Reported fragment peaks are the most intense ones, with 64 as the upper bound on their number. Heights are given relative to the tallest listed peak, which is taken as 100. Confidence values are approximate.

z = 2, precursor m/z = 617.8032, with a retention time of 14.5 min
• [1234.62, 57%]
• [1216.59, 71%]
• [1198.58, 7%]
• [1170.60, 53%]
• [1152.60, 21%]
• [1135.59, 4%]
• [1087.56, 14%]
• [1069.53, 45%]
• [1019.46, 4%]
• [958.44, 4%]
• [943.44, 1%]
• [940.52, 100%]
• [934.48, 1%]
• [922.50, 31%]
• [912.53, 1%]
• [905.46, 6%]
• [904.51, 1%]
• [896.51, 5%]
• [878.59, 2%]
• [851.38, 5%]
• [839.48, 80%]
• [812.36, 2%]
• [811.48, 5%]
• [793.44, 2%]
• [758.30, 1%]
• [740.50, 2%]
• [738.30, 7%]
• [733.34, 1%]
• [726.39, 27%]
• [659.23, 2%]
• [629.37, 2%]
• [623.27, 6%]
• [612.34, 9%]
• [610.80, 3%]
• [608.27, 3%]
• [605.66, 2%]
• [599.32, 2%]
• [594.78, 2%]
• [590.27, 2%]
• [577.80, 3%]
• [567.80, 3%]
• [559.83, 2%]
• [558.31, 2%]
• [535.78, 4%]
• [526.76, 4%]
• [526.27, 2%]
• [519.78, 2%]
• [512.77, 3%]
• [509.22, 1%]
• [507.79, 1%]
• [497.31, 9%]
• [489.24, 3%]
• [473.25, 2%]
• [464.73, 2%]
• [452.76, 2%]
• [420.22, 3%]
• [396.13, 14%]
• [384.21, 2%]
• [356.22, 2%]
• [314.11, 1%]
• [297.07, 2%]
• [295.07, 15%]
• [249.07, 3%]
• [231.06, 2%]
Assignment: RQVLDNLTM[Oxidation]E
ID confidence: almost certain
Modified residues: oxidation on M9 | Formula: C50H87N15O19S | Precursor mass error: -8.5 ppm | Protein match: Keratin, type I cytoskeletal 9 (KRT9, P35527) | Residues: 261-270 | Taxon: Homo sapiens
Peak labels:
• [1234.62, 57%] <p>
• [1216.59, 71%] <unknown>
• [1198.58, 7%] <unknown>
• [1170.60, 53%] <unknown>
• [1152.60, 21%] <unknown>
• [1135.59, 4%] <unknown>
• [1087.56, 14%] <b9>
• [1069.53, 45%] <b9-H2O>
• [1019.46, 4%] <unknown>
• [958.44, 4%] <unknown>
• [943.44, 1%] <unknown>
• [940.52, 100%] <b8>
• [934.48, 1%] <unknown>
• [922.50, 31%] <b8-H2O>
• [912.53, 1%] <unknown>
• [905.46, 6%] <unknown>
• [904.51, 1%] <unknown>
• [896.51, 5%] <unknown>
• [878.59, 2%] <unknown>
• [851.38, 5%] <y7>
• [839.48, 80%] <b7>
• [812.36, 2%] <unknown>
• [811.48, 5%] <a7>
• [793.44, 2%] <unknown>
• [758.30, 1%] <unknown>
• [740.50, 2%] <unknown>
• [738.30, 7%] <y6>
• [733.34, 1%] <unknown>
• [726.39, 27%] <b6>
• [659.23, 2%] <unknown>
• [629.37, 2%] <unknown>
• [623.27, 6%] <y5>
• [612.34, 9%] <b5>
• [610.80, 3%] <unknown>
• [608.27, 3%] <unknown>
• [605.66, 2%] <unknown>
• [599.32, 2%] <unknown>
• [594.78, 2%] <unknown>
• [590.27, 2%] <unknown>
• [577.80, 3%] <unknown>
• [567.80, 3%] <unknown>
• [559.83, 2%] <unknown>
• [558.31, 2%] <unknown>
• [535.78, 4%] <b9-NH3²⁺>
• [526.76, 4%] <unknown>
• [526.27, 2%] <unknown>
• [519.78, 2%] <unknown>
• [512.77, 3%] <unknown>
• [509.22, 1%] <y4>
• [507.79, 1%] <unknown>
• [497.31, 9%] <unknown>
• [489.24, 3%] <unknown>
• [473.25, 2%] <unknown>
• [464.73, 2%] <unknown>
• [452.76, 2%] <unknown>
• [420.22, 3%] <unknown>
• [396.13, 14%] <unknown>
• [384.21, 2%] <unknown>
• [356.22, 2%] <unknown>
• [314.11, 1%] <unknown>
• [297.07, 2%] <unknown>
• [295.07, 15%] <unknown>
• [249.07, 3%] <unknown>
• [231.06, 2%] <unknown>

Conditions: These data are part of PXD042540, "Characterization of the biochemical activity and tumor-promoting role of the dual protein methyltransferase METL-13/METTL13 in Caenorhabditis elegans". Sample organism: Caenorhabditis elegans. Cleavage enzyme: Glu-C.